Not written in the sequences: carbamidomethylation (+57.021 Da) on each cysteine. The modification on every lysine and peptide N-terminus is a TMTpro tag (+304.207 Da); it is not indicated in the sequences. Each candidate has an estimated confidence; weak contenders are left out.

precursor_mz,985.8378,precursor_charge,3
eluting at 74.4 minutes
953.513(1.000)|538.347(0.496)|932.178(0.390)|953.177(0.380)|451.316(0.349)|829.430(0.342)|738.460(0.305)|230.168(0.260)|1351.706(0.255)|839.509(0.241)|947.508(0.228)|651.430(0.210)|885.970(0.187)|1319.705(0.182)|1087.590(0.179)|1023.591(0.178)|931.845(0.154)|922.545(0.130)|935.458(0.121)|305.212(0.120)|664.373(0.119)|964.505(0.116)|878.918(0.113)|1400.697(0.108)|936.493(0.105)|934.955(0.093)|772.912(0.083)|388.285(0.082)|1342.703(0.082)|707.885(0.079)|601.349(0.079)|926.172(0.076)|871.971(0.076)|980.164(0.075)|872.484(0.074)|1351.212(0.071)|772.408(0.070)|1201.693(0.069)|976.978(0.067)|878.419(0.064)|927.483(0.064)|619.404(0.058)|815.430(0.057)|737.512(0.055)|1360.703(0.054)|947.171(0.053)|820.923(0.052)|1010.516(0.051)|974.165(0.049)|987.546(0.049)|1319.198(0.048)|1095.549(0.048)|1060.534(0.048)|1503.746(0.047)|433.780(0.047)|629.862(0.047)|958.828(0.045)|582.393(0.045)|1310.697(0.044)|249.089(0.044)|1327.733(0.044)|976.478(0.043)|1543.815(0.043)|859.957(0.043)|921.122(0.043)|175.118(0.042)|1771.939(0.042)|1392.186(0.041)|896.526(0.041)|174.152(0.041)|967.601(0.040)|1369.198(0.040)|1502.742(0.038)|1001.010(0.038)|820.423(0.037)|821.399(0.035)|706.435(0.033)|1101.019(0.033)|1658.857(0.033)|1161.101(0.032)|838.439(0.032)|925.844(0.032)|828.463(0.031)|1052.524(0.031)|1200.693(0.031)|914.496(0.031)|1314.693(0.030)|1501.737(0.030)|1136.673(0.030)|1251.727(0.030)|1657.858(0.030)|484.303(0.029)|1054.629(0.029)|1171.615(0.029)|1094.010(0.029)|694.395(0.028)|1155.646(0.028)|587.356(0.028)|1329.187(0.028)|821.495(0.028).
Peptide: KETSFGS(+79.97)SENITM(+15.99)TSLSK - fairly confident
PTMs: phosphorylation on S7 and oxidation on M13 | Elemental formula: C105[13C]21H211N24[15N]6O45PS | Calculated monoisotopic mass: 2954.5130 Da | Mass error: -7.2 ppm | Explained intensity: 62% | Protein: Synergin gamma (SYNRG, Q9UMZ2) | Taxon: Homo sapiens | Measured neutral mass: 2954.492 Da
What each peak is: 451.316 = y1; 538.347 = y2; 651.430 = y3; 738.460 = y4; 839.509 = y5; 1087.590 = y7; 737.512 = b1; 433.780 = b2²⁺; 967.601 = b3; 484.303 = b3²⁺; 1054.629 = b4; 1201.693 = b5; 601.349 = b5²⁺; 629.862 = b6²⁺; 821.399 = b9²⁺; 878.419 = b10²⁺; 934.955 = b11²⁺; 821.495 = y5-H2O; 922.545 = y6-CH4SO; 1023.591 = y7-CH4SO; 1136.673 = y8-CH4SO; 1327.733 = b7-H3PO4; 664.373 = b7-H3PO4²⁺; 707.885 = b8-H3PO4²⁺; 1543.815 = b9-H3PO4; 772.408 = b9-H3PO4²⁺; 1657.858 = b10-H3PO4; 829.430 = b10-H3PO4²⁺; 885.970 = b11-H3PO4²⁺; 936.493 = b12-H3PO4²⁺; 976.478 = b12-H2O²⁺; 976.978 = b12-NH3²⁺; 1060.534 = b14-H3PO4²⁺; 1101.019 = b14-NH3²⁺; 953.177 = p-H3PO4³⁺; 964.505 = p-CH4SO³⁺; 980.164 = p-NH3³⁺; 249.089 = internal TM(+15.99); 305.212 = intact tag; 772.912 = b9-H3PO4²⁺ iso1; 878.918 = b10²⁺ iso1; 935.458 = b11²⁺ iso1; 953.513 = p-H3PO4³⁺ iso1; 1658.857 = b10-H3PO4 iso1

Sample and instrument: The study's record names Homo sapiens and Bos taurus. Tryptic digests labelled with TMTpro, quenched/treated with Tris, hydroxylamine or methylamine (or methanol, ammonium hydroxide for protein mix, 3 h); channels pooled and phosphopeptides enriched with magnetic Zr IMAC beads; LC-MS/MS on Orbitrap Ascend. Sample conditions: strain: Expi293; material: cell line tryptic peptides; treatment: pooled quench conditions; extract: phosphopeptide enriched (Zr IMAC); pooled channels: Tris, hydroxylamine, methylamine quench. Protease for the digest: trypsin. Fragmentation by HCD; spectra measured on Orbitrap Ascend.